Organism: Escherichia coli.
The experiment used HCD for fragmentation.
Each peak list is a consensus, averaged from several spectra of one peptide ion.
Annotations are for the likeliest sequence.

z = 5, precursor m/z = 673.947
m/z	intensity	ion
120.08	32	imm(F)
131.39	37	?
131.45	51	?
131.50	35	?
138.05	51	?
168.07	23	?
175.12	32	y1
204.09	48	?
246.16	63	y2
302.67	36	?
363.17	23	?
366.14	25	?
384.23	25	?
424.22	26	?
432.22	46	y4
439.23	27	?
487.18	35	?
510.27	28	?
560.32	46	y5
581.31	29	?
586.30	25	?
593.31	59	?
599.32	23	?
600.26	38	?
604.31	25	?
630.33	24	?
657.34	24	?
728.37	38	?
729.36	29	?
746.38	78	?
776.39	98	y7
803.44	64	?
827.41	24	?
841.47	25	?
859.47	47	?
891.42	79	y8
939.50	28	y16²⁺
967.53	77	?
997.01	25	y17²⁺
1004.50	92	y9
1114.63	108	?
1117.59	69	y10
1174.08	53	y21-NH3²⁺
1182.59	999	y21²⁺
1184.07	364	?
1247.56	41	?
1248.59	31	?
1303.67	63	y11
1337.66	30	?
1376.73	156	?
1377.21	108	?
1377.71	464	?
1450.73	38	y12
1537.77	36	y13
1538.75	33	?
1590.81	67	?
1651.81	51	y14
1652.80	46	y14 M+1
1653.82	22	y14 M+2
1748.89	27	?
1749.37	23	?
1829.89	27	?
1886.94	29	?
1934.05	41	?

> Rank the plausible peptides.
M(+15.99)ITGIQITKAANDDLLNSFWLLDSEKGEAR
Estimated confidence: 99%

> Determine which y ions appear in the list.
y1, y2, y4, y5, y7, y8, y9, y10, y11, y12, y13, y14, y16, y17 and y21.

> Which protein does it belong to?
Autonomous glycyl radical cofactor (grcA, P68066), residues 1 to 30.